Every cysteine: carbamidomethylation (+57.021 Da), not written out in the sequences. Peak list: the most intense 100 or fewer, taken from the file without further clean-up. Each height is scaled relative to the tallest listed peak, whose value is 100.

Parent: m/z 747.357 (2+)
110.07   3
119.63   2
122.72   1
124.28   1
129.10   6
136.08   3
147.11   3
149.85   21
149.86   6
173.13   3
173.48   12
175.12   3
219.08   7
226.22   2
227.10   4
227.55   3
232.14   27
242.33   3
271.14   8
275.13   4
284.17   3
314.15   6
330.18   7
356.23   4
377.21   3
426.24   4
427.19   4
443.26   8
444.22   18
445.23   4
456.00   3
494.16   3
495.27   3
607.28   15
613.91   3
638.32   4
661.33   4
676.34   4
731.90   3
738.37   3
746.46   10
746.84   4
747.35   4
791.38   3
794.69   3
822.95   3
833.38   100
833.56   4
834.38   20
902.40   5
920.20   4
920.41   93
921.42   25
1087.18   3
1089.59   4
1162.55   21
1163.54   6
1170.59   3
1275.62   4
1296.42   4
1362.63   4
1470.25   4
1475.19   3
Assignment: MSLK(gg)SPEYPDGR
Confidence in the match: 99%
Other candidates: none
PTMs: a diglycine remnant of ubiquitin on K4; Calculated mass: 1492.6980 Da; Explained intensity: 69%; Bonds covered: 8 of 11; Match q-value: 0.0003; Species: Mus musculus; Neutral mass: 1492.699 Da; Residues the ladder does not order: M1-S2, P6-E7, P9-D10
Annotation: {"136.08": "Y immonium", "175.12": "y(1)", "219.08": "b(2)", "227.10": "int. PE", "232.14": "y(2)", "314.15": "b(3)-H2O", "330.18": "int. K(gg)S", "356.23": "int. LK(gg)", "427.19": "y(4)-NH3", "443.26": "int. SLK(gg)", "444.22": "y(4)", "607.28": "y(5)", "638.32": "y(10)++", "661.33": "b(5)", "747.35": "precursor++", "833.38": "y(7)", "834.38": "y(7) isotope", "902.40": "y(8)-H2O", "920.41": "y(8)", "921.42": "y(8) isotope", "1162.55": "y(9)", "1275.62": "y(10)"}

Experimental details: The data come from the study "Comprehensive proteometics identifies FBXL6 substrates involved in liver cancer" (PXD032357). The sample under study is from Mus musculus. Experimental condition: material: liver tissue; health: hepatocellular carcinoma. Proteins were subjected to digestion with trypsin. The spectra come from Orbitrap Fusion, and fragmentation was by HCD.